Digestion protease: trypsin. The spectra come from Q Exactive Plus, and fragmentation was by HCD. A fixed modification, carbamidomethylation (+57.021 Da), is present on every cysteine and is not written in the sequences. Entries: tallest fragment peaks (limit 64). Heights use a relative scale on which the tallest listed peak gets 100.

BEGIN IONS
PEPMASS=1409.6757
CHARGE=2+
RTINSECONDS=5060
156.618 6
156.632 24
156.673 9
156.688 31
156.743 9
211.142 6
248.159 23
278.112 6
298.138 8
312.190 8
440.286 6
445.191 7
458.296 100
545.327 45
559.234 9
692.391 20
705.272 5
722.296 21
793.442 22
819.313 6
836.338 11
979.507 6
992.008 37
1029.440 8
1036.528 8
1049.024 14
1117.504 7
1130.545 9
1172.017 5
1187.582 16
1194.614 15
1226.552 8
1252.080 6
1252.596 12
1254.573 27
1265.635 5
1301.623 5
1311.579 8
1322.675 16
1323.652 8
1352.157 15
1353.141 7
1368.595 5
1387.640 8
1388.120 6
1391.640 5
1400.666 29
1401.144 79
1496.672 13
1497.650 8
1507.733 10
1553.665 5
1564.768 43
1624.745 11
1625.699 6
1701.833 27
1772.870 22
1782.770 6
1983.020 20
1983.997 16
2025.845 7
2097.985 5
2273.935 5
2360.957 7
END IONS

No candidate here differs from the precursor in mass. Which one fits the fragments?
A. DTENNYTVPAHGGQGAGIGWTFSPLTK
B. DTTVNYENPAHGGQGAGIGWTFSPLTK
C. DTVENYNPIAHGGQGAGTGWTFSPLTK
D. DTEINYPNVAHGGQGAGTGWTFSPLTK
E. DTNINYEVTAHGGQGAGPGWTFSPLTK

Choice C, DTVENYNPIAHGGQGAGTGWTFSPLTK. Matched ions (b and y): 10 for A, 10 for B, 33 for C, 23 for D and 10 for E.

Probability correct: 0.99
Peak labels: {"248.16": "y2", "458.30": "y4", "545.33": "y5", "692.39": "y6", "793.44": "y7", "979.51": "y8", "1036.53": "y9", "1194.61": "y11", "1265.64": "y12", "1322.68": "y13", "1507.73": "y15", "1564.77": "y16", "1701.83": "y17", "1772.87": "y18", "1983.02": "y20", "992.01": "y20^2", "1049.02": "y21^2", "1130.55": "y22^2", "1187.58": "y23^2", "1252.08": "y24^2", "1301.62": "y25^2", "1352.16": "y26^2", "445.19": "b4", "559.23": "b5", "722.30": "b6", "836.34": "b7", "1117.50": "b10", "1254.57": "b11", "1311.58": "b12", "1368.60": "b13", "1496.67": "b14", "1624.75": "b16", "1782.77": "b18", "440.29": "y4-H2O", "298.14": "b3-H2O", "705.27": "b6-NH3", "819.31": "b7-NH3", "1029.44": "b9-NH3", "1172.02": "b23-H2O^2", "1400.67": "p-H2O^2", "1401.14": "p-NH3^2", "211.14": "internal PI", "278.11": "internal NY", "312.19": "internal PLT"}